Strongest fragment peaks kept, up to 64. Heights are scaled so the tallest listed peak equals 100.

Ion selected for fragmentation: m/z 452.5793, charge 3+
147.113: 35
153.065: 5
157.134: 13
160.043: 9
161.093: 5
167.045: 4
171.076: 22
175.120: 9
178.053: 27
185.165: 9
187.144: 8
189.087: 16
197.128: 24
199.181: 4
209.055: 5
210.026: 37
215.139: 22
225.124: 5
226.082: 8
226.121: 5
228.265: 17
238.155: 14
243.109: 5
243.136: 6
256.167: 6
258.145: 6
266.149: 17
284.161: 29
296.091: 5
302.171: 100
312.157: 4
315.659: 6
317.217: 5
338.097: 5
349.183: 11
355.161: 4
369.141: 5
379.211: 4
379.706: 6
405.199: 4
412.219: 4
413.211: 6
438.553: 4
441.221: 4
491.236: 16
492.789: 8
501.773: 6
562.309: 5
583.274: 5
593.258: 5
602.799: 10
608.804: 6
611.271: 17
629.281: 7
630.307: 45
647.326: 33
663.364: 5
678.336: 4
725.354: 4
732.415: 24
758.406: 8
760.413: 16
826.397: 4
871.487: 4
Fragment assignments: y5 = 630.307, y1 = 147.113, b2-17 = 226.082, y6 = 758.406, y8^2+ = 492.789, y5^2+ = 315.659, y2-18 = 258.145, y6^2+ = 379.706, b2 = 243.109, y3 = 405.199, y7 = 871.487
Candidates, best first:
#1 NQELLKPQEEK (confidence 0.99)
Theoretical neutral mass: 1354.7092 Da | Mass error: +5.0 ppm | Share of listed intensity explained: 17% | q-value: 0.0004 | Observed mass: 1354.716 Da | Order not fixed by the main ion series: N1-Q2, P7-Q8

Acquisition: Species of origin: Temnothorax nylanderi. Digestion protease: trypsin. Precursors were fragmented using HCD; instrument: Q Exactive HF.